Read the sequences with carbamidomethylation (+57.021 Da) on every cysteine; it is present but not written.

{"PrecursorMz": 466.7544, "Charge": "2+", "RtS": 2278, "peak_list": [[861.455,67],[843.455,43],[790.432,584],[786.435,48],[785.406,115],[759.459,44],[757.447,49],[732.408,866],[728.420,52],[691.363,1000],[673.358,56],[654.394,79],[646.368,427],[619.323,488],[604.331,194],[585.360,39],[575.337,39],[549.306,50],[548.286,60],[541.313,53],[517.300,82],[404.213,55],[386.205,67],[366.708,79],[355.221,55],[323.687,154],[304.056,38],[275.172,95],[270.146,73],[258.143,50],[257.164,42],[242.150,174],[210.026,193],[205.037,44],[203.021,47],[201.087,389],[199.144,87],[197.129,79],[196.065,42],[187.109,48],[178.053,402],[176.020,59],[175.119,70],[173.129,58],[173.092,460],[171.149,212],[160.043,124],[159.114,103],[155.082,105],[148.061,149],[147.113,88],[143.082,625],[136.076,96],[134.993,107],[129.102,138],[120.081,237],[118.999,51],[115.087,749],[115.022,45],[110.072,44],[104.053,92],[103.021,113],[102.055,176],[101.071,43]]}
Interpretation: [+43.0058]-VVSSIEQK
Confidence: moderate, 80%
Matched peaks:
- y1, 147.113
- y2, 275.172
- y3, 404.213
- y4, 517.300
- y5, 604.331
- y6, 691.363
- y7, 790.432
- b1, 143.082
- b2, 242.150
- y1-H2O, 129.102
- y2-NH3, 258.143
- y3-H2O, 386.205
- y6-H2O, 673.358
- a1, 115.087
- imm. Q, 101.071
- imm. E, 102.055

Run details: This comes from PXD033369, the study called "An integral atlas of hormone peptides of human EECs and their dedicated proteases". Sampled organism(s): Homo sapiens. The sample: genotype: CPE knockout. Cleavage enzyme: trypsin. Instrument = Orbitrap Exploris 480.